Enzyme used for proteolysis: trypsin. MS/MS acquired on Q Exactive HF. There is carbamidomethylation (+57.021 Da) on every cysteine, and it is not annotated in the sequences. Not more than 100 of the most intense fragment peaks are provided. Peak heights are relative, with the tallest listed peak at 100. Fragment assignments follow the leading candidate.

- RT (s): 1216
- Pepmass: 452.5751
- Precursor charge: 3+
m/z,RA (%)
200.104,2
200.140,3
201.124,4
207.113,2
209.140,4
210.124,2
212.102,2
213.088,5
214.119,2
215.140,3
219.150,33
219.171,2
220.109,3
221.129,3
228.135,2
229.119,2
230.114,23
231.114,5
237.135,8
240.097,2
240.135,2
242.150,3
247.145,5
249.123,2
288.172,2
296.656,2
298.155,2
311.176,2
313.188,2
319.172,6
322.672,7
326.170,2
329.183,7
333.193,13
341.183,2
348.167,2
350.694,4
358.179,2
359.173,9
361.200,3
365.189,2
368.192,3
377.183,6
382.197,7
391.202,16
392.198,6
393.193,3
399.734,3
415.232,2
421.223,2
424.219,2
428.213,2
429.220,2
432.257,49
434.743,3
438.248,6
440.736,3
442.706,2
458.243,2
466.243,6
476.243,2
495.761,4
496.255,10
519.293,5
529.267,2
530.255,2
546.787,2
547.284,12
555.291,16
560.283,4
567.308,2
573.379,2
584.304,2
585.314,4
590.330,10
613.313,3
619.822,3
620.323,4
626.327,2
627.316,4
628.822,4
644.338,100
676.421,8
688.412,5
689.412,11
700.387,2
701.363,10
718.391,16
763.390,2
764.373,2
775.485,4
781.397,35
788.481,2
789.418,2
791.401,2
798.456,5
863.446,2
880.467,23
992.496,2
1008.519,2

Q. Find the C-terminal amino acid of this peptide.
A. Arginine, R.

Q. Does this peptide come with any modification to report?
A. Negative.

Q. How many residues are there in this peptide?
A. The peptide has 12 residues.

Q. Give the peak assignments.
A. 319.172 (y3); 432.257 (y4); 547.284 (y5); 644.338 (y6); 322.672 (y6^2); 781.397 (y7); 391.202 (y7^2); 880.467 (y8); 440.736 (y8^2); 1008.519 (y9); 555.291 (y10^2); 628.822 (y11^2); 247.145 (b2); 415.232 (y4-NH3); 530.255 (y5-NH3); 626.327 (y6-H2O); 627.316 (y6-NH3); 763.390 (y7-H2O); 764.373 (y7-NH3); 382.197 (y7-H2O^2); 863.446 (y8-NH3); 495.761 (y9-H2O^2); 496.255 (y9-NH3^2); 619.822 (y11-H2O^2); 458.243 (b4-H2O); 219.150 (a2); 200.140 (internal QV-CO); 201.124 (internal DL-CO); 209.140 (internal VH-CO); 212.102 (internal TQ-H2O); 213.088 (internal PD); 221.129 (internal FT-CO); 228.135 (internal QV); 229.119 (internal DL); 230.114 (internal TQ); 231.114 (internal FT-H2O); 237.135 (internal VH); 249.123 (internal FT); 326.170 (internal PDL); 329.183 (internal TQV); 359.173 (internal FTQ-H2O); 377.183 (internal FTQ); 466.243 (internal TQVH); 620.323 (y11-H2O^2 M+1)

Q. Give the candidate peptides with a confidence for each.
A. VFTQVHPDLGSR [99%]